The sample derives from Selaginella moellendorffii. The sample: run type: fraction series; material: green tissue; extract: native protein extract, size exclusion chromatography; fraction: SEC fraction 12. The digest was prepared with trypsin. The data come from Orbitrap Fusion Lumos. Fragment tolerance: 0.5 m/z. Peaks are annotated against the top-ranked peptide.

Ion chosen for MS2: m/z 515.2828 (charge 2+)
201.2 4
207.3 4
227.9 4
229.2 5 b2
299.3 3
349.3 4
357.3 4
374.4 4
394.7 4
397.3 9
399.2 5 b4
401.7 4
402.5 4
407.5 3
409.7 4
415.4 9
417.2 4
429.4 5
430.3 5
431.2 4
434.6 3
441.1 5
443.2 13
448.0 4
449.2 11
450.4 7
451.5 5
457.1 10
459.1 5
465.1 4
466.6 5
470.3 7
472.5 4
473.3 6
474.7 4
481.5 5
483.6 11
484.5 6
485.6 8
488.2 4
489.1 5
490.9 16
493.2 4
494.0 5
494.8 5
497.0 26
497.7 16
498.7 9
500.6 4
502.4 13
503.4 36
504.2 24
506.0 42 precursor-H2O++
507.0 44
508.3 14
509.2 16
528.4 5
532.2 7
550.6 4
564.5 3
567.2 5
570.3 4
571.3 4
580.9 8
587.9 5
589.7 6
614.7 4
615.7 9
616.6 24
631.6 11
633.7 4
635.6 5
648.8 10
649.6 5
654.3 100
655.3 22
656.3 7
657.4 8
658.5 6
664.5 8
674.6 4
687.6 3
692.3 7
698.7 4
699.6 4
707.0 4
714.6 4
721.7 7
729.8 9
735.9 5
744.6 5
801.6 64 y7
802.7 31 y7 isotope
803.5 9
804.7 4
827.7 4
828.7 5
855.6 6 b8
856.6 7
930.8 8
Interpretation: VEGLDDIIR
Confidence: high
PTMs: none; Elemental formula: C44H76N12O16; Theoretical neutral mass: 1028.5502 Da; Neutral mass: 1028.551 Da; Stretches of unproven order: V1-E2, G3-L4, D5-I8